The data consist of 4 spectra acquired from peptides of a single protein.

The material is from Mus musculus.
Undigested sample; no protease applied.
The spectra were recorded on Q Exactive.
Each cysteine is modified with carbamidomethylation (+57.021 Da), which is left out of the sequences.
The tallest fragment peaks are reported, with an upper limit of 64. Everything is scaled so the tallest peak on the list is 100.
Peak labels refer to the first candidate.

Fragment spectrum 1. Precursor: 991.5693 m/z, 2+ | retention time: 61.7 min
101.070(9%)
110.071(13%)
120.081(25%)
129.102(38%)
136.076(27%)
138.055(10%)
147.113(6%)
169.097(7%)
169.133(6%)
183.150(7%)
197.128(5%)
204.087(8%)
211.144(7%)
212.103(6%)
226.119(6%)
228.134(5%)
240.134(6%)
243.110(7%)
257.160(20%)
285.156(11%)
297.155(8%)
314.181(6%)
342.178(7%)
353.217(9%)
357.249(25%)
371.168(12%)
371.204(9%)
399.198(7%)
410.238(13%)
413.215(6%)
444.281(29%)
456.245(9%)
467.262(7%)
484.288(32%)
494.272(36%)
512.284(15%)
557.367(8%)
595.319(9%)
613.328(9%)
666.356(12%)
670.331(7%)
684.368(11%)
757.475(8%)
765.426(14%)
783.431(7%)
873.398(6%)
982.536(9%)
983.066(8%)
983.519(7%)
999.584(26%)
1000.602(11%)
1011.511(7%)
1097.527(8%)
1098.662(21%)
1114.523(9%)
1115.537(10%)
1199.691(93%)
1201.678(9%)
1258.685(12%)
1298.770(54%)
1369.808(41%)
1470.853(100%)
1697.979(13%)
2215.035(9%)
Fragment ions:
- 147.113: y1 +K
- 357.249: y3 +PL
- 444.281: y4 +S
- 557.367: y5 +L
- 757.475: y7 +SL
- 999.584: y9 +NQ
- 1098.662: y10 +V
- 1199.691: y11 +T
- 1298.770: y12 +V
- 1369.808: y13 +A
- 1470.853: y14 +T
- 1697.979: y17 +GGI
- 285.156: b4
- 342.178: b5 +G
- 399.198: b6 +G
- 512.284: b7 +I
- 613.328: b8 +T
- 684.368: b9 +A
- 783.431: b10 +V
- 129.102: y1-H2O
- 494.272: b7-H2O
- 595.319: b8-H2O
- 666.356: b9-H2O
- 765.426: b10-H2O
- 101.070: a2
- 257.160: a4
- 314.181: a5
- 371.204: a6
- 484.288: a7
- 183.150: internal PL-CO
- 211.144: internal PL
- 228.134: internal AGV
- 243.110: internal NQ
Plausible peptides:
  GAGVGGITAVTVNQSLLSPLK [99%]

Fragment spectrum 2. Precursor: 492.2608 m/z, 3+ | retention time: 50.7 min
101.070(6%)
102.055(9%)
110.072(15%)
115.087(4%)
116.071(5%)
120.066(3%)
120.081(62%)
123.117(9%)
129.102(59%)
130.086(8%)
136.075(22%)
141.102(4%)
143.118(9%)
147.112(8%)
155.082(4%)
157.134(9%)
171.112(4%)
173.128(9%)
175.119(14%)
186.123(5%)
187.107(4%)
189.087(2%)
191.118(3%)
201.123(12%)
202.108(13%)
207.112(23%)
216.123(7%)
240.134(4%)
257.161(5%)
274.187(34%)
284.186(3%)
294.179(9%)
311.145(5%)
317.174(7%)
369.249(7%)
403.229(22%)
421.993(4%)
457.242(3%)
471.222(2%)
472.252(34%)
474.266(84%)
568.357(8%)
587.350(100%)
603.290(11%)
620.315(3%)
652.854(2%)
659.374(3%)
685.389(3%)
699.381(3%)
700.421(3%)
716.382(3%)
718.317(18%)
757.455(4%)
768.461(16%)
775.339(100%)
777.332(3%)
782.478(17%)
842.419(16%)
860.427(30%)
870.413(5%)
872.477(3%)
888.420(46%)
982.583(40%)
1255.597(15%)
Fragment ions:
- 175.119: y1 +R
- 274.187: y2 +V
- 403.229: y3 +E
- 474.266: y4 +A
- 587.350: y5 +I
- 294.179: y5 2+
- 757.455: y7 +GI
- 872.477: y8 +D
- 472.252: b4
- 603.290: b5 +M
- 718.317: b6 +D
- 775.339: b7 +G
- 888.420: b8 +I
- 257.161: y2-NH3
- 457.242: y4-NH3
- 870.413: b8-H2O
- 860.427: a8
- 143.118: internal GI-CO
- 171.112: internal GI
- 173.128: internal SL-CO
- 201.123: internal SL
- 102.055: immonium E
Plausible peptides:
  RSLDMDGIIAEVR [99%]

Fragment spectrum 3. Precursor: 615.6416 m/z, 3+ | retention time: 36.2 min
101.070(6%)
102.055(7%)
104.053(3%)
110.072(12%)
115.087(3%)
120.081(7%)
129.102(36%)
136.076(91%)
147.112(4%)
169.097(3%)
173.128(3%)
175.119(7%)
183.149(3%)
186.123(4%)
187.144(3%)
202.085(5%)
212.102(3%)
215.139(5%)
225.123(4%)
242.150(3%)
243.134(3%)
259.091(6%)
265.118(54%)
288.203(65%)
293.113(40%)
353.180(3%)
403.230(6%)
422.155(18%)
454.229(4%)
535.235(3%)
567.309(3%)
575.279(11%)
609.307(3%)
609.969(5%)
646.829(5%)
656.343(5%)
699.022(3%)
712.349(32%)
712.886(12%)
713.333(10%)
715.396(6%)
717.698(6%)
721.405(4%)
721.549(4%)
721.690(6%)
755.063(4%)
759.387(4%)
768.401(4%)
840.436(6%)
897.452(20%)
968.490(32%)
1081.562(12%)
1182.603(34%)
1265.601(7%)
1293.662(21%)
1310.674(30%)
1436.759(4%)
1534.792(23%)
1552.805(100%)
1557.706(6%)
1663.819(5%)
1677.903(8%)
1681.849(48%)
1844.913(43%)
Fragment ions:
- 175.119: y1 +R
- 288.203: y2 +L
- 403.230: y3 +D
- 575.279: y5 +GD
- 840.436: y7 +KH
- 897.452: y8 +G
- 968.490: y9 +A
- 1310.674: y12 +QTL
- 1552.805: y14 +EL
- 1681.849: y15 +E
- 293.113: b2 +YE
- 422.155: b3 +E
- 535.235: b4 +L
- 1557.706: b14
- 1293.662: y12-NH3
- 1534.792: y14-H2O
- 768.401: y14-NH3 2+
- 713.333: b13-NH3 2+
- 265.118: a2
- 609.969: p-NH3 3+
- 1844.913: p
- 186.123: internal GK
- 187.144: internal TL-CO
- 215.139: internal TL
- 225.123: internal EL-H2O
- 242.150: internal LQ
- 243.134: internal EL
- 259.091: internal EE
- 101.070: immonium Q
- 102.055: immonium E
- 110.072: immonium H
- 136.076: immonium Y
Plausible peptides:
  YEELQTLAGKHGDDLR [99%]

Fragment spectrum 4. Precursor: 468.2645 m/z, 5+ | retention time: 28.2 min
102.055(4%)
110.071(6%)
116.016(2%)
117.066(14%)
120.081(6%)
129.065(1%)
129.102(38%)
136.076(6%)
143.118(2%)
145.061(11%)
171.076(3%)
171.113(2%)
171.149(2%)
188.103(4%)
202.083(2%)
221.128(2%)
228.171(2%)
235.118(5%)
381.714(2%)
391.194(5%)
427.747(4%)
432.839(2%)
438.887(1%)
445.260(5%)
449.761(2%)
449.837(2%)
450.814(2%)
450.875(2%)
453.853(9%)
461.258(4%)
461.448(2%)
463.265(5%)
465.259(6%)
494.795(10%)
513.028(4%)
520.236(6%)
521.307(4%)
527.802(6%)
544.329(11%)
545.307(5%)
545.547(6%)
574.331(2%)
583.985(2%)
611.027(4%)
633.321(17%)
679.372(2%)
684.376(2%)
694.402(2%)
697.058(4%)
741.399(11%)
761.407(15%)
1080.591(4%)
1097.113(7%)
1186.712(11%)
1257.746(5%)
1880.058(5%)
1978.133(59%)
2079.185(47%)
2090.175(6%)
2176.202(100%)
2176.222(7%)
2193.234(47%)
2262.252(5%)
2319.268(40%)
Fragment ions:
- 391.194: y3 +TRD
- 520.236: y4 +E
- 633.321: y5 +I
- 761.407: y6 +K
- 445.260: y7 2+ +K
- 494.795: y8 2+ +V
- 544.329: y9 2+ +V
- 1186.712: y10 +V
- 1257.746: y11 +A
- 611.027: y16 3+
- 1978.133: y17 +F
- 2079.185: y18 +T
- 2193.234: y19 +N
- 1097.113: y19 2+
- 145.061: b2 +GS
- 2176.202: y19-NH3
- 2262.252: y20-H2O
- 117.066: a2
- 143.118: internal AV-CO
- 171.113: internal AV
- 202.083: internal SN
- 228.171: internal VK
- 102.055: immonium E
- 120.081: immonium F
Plausible peptides:
  GSNTFSRTTKAVVVKKIETRD [99%]

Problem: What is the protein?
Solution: Keratin, type II cytoskeletal 8 (Krt8, P11679).

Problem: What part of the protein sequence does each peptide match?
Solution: GAGVGGITAVTVNQSLLSPLK (63-83), RSLDMDGIIAEVR (258-270), YEELQTLAGKHGDDLR (292-307), GSNTFSRTTKAVVVKKIETRD (457-477).

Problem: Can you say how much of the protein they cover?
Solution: Covered residues: 71/490 (14%).